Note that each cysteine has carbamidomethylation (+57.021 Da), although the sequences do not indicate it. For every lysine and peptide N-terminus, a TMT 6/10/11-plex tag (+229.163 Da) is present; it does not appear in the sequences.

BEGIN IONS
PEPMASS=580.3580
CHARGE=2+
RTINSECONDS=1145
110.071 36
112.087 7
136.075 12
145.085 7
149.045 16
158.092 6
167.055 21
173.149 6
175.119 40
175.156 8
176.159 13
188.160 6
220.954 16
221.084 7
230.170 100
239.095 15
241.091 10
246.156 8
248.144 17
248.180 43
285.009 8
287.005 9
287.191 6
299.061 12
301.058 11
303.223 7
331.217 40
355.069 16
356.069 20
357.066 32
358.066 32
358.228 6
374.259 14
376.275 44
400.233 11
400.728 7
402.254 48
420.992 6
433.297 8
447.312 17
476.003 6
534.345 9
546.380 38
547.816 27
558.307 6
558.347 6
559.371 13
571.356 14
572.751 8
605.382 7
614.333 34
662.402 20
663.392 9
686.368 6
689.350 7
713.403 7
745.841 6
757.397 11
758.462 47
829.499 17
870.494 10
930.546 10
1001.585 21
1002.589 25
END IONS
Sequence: TAPDVAK (almost certain, 98%)
Mods: only the fixed ones | Precursor error: +0.0 ppm | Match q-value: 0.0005 | From protein: Isoleucine--tRNA ligase (ileS, A0A6P1ZMJ1) | Precursor neutral mass: 1158.701 Da | Order not fixed by the main ion series: P3-D4
Annotated peaks:
| m/z | ion |
|---|---|
| 230.170 | whole tag |
| 303.223 | a(1) |
| 331.217 | b(1) |
| 374.259 | a(2) |
| 376.275 | y(1) |
| 402.254 | b(2) |
| 447.312 | y(2) |
| 546.380 | y(3) |
| 571.356 | prec-H2O(2+) |
| 614.333 | b(4) |
| 713.403 | b(5) |
| 758.462 | y(5) |
| 829.499 | y(6) |

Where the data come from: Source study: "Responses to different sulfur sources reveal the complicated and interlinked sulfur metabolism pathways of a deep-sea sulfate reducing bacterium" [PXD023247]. Species sampled: Oceanidesulfovibrio marinus. Sample conditions: run type: fraction series; strain: CS1; material: cells. Proteins were proteolysed with trypsin. The instrument in this experiment was Q Exactive Plus; ions were fragmented by HCD.